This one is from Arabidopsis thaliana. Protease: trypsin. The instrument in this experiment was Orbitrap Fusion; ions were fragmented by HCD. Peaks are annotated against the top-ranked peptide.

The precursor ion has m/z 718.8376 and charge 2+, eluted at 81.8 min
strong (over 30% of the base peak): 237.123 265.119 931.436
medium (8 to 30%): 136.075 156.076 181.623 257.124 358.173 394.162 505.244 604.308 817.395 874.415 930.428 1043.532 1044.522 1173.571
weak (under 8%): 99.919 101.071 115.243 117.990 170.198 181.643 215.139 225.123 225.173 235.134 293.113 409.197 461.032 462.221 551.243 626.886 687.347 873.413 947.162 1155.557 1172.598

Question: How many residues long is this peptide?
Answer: It has 13 residues.

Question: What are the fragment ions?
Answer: 156.076 y1, 257.124 y2, 358.173 y3, 505.244 y4, 604.308 y5, 873.413 y8, 930.428 y9, 1043.532 y10, 265.119 b2, 394.162 b3, 237.123 a2, 293.113 internal YE, 136.075 imm. Y

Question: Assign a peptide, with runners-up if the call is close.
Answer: TYELGGPDVFTTH [confident]

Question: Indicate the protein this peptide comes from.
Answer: NADH dehydrogenase [ubiquinone] 1 alpha subcomplex subunit 9, mitochondrial (At2g20360, Q9SK66), residues 279 to 291.